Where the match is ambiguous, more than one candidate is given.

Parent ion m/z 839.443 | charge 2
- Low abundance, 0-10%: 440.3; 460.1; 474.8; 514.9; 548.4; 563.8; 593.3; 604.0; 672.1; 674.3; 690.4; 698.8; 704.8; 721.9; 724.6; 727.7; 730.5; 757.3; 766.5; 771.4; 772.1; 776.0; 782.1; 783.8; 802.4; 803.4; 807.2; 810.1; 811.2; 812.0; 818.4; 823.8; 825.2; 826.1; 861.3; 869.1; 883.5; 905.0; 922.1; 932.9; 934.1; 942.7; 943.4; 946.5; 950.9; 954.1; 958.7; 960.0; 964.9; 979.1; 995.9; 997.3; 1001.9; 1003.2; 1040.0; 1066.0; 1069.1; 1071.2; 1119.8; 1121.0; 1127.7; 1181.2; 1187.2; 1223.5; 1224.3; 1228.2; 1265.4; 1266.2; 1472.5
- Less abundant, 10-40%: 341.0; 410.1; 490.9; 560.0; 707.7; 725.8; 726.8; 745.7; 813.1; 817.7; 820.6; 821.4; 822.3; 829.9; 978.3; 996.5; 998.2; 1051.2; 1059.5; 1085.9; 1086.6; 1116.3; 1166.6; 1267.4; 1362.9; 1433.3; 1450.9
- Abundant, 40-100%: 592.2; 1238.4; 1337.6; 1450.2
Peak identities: 341.0 = b3+, 440.3 = b4+, 592.2 = y5+, 593.3 = y5+ isotope, 674.3 = y6-NH3+, 725.8 = y13++, 822.3 = b8-H2O+, 1086.6 = b10+, 1238.4 = y11+, 1337.6 = y12+, 1450.9 = y13+
Possible identities:
1. VQIVGDDLFVTNTEK [secure, 99%]
Calculated mass: 1676.8621 Da
Matched intensity: 28%
Cleavages seen: 4 of 14
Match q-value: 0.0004
Protein's organism: Trichococcus patagoniensis
Neutral mass: 1676.871 Da

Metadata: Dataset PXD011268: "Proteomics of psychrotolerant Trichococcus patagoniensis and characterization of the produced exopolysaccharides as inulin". Organism: Trichococcus patagoniensis. Experimental condition: strain: DSM 18806T; material: cells; treatment: growth at 0 °C; extract: French press lysate, in-gel tryptic digest; fraction: gel slice b. The digesting enzyme was trypsin. Mass spectrometer LTQ Orbitrap, fragmentation CID. Expect fragment mass errors of up to 0.5 m/z.